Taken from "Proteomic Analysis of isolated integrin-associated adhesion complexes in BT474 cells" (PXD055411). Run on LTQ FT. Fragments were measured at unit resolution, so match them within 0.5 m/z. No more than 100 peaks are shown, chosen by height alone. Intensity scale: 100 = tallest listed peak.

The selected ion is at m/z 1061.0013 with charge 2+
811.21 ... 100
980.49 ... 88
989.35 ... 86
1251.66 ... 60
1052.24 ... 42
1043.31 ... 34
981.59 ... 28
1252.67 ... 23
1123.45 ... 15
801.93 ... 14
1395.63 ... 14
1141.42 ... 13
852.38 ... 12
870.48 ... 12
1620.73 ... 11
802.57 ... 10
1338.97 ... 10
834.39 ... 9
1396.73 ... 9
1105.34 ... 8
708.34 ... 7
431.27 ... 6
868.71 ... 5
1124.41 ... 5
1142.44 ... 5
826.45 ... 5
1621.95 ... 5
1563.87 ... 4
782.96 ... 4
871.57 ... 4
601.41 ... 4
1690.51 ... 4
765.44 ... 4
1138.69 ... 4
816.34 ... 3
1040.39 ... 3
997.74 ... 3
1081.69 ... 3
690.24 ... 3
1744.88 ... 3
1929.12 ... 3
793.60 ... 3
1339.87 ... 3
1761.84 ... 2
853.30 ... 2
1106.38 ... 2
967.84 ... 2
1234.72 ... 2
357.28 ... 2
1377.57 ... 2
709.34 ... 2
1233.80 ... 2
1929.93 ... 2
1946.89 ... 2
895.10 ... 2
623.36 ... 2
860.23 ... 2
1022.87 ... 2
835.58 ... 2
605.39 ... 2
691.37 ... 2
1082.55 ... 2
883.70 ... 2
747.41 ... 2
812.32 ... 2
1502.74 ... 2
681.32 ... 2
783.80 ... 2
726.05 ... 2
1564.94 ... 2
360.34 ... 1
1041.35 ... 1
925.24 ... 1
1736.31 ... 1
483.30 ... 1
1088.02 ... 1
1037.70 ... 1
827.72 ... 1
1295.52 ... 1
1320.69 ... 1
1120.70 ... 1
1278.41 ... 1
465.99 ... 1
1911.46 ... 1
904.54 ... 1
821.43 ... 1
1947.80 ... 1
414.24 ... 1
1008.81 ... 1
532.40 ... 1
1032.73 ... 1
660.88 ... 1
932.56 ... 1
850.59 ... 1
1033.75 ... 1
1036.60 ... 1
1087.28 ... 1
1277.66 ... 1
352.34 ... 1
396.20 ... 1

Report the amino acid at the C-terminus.
Arginine [R].

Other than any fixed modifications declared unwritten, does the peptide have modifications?
Yes. Modification(s): oxidation on P3, oxidation on P8 and oxidation on P12.

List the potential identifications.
{"GSP[Oxidation]GADGP[Oxidation]AGAP[Oxidation]GTPGPQGIAGQR": "high, 99%"}

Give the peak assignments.
- y4, 431.27
- y6, 601.41
- y8, 826.45
- y10, 980.49
- y11, 1081.69
- y12, 1138.69
- y13, 1251.66
- y17, 1563.87
- y18, 1620.73
- y18++, 811.21
- y19++, 868.71
- y22++, 989.35
- b11, 870.48
- b13, 1040.39
- b14, 1141.42
- b21, 1761.84
- b23, 1946.89
- y13-NH3, 1234.72
- y18-H2O++, 801.93
- b11-H2O, 852.38
- b14-H2O, 1123.45
- b21-NH3, 1744.88
- precursor-H2O++, 1052.24
- b11 isotope, 871.57
- y10 isotope, 981.59
- b13 isotope, 1041.35
- y11 isotope, 1082.55
- b14-H2O isotope, 1124.41
- b14 isotope, 1142.44
- y13 isotope, 1252.67
- y17 isotope, 1564.94
- b23 isotope, 1947.80

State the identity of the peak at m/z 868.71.
The ion at m/z 868.71 is y19++, corresponding to the last 19 residues (DGPAGAPGTPGPQGIAGQR), charge 2+.